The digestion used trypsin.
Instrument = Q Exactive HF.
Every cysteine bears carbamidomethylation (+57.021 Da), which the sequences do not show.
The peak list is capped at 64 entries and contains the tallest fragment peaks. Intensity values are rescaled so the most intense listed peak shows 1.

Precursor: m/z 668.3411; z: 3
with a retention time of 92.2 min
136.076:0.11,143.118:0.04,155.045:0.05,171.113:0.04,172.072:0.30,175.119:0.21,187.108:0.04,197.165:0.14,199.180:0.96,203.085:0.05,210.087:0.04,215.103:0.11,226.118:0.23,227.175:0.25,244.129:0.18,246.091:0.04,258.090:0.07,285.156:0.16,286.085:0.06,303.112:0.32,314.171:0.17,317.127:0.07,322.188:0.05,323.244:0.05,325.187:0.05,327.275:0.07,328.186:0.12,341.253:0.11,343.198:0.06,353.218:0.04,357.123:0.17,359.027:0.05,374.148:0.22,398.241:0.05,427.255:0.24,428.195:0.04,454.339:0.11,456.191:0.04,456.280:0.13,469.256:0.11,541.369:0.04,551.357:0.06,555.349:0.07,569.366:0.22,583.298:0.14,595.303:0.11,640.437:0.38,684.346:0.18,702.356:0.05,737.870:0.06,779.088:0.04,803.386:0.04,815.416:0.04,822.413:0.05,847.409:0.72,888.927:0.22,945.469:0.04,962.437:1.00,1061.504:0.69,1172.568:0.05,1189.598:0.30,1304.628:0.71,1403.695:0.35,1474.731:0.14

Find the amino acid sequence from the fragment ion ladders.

Precursor at m/z 668.3411 and 3+, hence neutral mass 2002.001 Da.

With water plus a proton (19.018) as the starting point, the y ladder from the C-terminus reads:
y1 175.119: +156.101 = R
y2 322.188: +147.069 = F
y3 469.256: +147.068 = F
y4 583.298: +114.042 = N
y5 684.346: +101.048 = T
y6 847.409: +163.063 = Y
y7 962.437: +115.028 = D
y8 1061.504: +99.067 = V
y9 1189.598: +128.094 = K
y10 1304.628: +115.030 = D
y11 1403.695: +99.067 = V
y12 1474.731: +71.036 = A
What is left from the last y ion to MH+: 528.28 = an unresolved gap

b series, N-terminal end first, starting from the mass of a proton (1.007):
b2 227.175: +226.168 = a gap consistent with L/I + L/I
b4 398.241: +171.066 = a gap consistent with G + N

Between the cleavages of b 398.241 and y 1474.731, by the precursor mass: 131.04 = M

Together the steps give [226.168][171.066]MAVDKVDYTNFFR, with each open stretch written as its mass.

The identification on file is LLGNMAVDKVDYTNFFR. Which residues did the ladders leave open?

226.168 = LL (calculated 226.168)
171.066 = GN (calculated 171.064)
Calculated mass 2001.998 Da; observed 2002.001 Da.

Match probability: 0.99
Ions assigned:
y1	175.119
y2	322.188
y3	469.256
y4	583.298
y5	684.346
y6	847.409
y7	962.437
y8	1061.504
y9	1189.598
y9++	595.303
y10	1304.628
y11	1403.695
y11++	702.356
y12	1474.731
y12++	737.870
y13++	803.386
y15++	888.927
y16++	945.469
b2	227.175
b4	398.241
y9-NH3	1172.568
a2	199.180
internal LG-CO	143.118
internal LG	171.113
internal GN	172.072
internal VD-CO	187.108
internal MA	203.085
internal VD	215.103
internal DK	244.129
internal NM	246.091
internal LGN	285.156
internal GNM	303.112
internal NMA	317.127
internal VDK	343.198
internal GNMA	374.148
Imm-Y	136.076